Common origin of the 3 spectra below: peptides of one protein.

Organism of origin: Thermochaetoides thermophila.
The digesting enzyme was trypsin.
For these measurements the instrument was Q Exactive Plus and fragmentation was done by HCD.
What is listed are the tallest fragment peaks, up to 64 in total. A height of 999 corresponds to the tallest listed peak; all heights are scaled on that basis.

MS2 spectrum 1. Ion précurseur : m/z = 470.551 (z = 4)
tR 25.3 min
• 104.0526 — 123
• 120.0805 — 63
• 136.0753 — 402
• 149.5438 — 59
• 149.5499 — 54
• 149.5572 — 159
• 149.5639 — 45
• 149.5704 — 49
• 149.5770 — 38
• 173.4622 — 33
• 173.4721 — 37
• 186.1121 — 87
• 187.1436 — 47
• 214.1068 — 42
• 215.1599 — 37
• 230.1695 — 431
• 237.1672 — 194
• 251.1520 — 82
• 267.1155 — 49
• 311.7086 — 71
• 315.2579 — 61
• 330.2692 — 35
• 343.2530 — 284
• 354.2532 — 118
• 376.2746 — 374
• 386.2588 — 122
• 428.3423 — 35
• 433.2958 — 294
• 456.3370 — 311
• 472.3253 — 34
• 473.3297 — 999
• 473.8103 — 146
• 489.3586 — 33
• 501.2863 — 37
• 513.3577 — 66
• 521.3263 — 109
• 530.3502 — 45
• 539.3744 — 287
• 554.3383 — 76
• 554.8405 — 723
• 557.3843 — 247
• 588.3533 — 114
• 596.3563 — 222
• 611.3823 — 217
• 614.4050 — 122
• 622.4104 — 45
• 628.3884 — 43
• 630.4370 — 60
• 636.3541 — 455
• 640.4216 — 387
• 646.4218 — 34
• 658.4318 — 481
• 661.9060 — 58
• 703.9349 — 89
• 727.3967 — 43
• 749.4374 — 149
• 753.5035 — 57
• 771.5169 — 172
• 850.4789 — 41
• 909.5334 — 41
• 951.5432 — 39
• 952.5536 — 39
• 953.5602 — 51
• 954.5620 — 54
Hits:
1. (+229.16)-LLTTLYK(+229.16)DPK(+229.16)	99%
Ions assigned: 136.0753 (immonium Y), 230.1695 (intact tag), 237.1672 (y2^2+), 315.2579 (a1), 343.2530 (b1), 376.2746 (y1), 428.3423 (a2), 456.3370 (b2), 473.3297 (y2), 521.3263 (internal-YK(+229.16)), 539.3744 (b3-H2O), 554.8405 (y5^2+), 557.3843 (b3), 588.3533 (y3), 611.3823 (y6^2+), 630.4370 (a4), 636.3541 (internal-YK(+229.16)D), 640.4216 (b4-H2O), 646.4218 (b7^2+), 658.4318 (b4), 661.9060 (y7^2+), 703.9349 (b8^2+), 749.4374 (internal-LYK(+229.16)D), 753.5035 (b5-H2O), 771.5169 (b5)

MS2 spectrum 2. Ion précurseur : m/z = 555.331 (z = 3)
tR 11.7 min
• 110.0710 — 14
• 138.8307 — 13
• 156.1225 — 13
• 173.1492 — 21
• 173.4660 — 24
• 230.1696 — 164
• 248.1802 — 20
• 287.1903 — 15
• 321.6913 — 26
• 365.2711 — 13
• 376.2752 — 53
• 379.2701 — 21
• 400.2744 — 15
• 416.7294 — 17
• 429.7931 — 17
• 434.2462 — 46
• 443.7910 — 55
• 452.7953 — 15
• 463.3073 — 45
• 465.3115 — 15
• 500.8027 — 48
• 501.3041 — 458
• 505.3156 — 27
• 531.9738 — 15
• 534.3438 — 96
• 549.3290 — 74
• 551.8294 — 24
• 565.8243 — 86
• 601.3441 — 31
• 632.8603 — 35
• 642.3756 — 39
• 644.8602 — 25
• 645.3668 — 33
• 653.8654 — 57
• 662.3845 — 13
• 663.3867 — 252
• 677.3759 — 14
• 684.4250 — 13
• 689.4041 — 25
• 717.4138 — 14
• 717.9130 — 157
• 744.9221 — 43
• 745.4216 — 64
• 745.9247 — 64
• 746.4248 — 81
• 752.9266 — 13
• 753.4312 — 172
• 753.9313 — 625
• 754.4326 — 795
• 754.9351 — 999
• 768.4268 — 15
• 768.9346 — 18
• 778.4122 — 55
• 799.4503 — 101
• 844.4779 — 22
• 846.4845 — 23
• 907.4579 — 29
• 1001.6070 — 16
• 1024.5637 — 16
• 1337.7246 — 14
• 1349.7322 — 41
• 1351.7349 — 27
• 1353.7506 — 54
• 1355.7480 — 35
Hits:
1. (+229.16)-GLK(+229.16)EDEASK(+229.16)	99%
Ions assigned: 230.1696 (intact tag), 287.1903 (b1), 376.2752 (y1), 379.2701 (b3^2+), 400.2744 (b2), 443.7910 (b4^2+), 463.3073 (y2), 501.3041 (b5^2+), 534.3438 (y3), 549.3290 (prec-H2O^3+), 565.8243 (b6^2+), 601.3441 (b7^2+), 632.8603 (y7^2+), 644.8602 (b8^2+), 645.3668 (b8^2+ isotope), 663.3867 (y4), 689.4041 (y8^2+), 778.4122 (y5), 907.4579 (y6), 1001.6070 (b5)

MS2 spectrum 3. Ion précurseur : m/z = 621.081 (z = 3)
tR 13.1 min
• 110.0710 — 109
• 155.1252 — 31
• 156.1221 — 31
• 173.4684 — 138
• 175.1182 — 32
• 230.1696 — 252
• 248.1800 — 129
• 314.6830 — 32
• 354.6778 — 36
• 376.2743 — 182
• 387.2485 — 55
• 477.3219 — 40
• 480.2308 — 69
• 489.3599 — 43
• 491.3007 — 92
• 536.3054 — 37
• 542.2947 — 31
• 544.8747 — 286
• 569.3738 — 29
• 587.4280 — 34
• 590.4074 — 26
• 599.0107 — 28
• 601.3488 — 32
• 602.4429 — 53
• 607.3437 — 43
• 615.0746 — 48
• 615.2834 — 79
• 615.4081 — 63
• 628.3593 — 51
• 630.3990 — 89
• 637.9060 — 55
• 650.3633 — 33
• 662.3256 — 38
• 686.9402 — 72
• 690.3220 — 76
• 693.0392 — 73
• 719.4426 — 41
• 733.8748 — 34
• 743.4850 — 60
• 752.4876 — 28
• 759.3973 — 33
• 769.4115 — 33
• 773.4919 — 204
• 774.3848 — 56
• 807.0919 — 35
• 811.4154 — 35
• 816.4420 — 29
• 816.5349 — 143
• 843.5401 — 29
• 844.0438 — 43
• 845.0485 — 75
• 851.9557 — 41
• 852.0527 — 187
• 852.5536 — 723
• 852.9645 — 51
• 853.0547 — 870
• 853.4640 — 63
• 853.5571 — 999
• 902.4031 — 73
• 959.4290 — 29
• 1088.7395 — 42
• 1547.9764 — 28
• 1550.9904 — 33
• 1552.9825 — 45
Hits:
1. (+229.16)-K(+229.16)ADK(+229.16)EIIK(+229.16)	99%
Ions assigned: 230.1696 (intact tag), 376.2743 (y1), 387.2485 (b3^2+), 489.3599 (y2), 544.8747 (y5^2+), 587.4280 (b1), 602.4429 (y3), 615.0746 (prec-H2O^3+), 615.4081 (prec-NH3^3+), 630.3990 (b5^2+), 637.9060 (y7^2+), 686.9402 (b6^2+), 743.4850 (b7^2+), 773.4919 (b3), 1088.7395 (y5)

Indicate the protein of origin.
Isoleucine--tRNA ligase, cytoplasmic (CTHT_0007350, G0RYN8, Chaetomium thermophilum).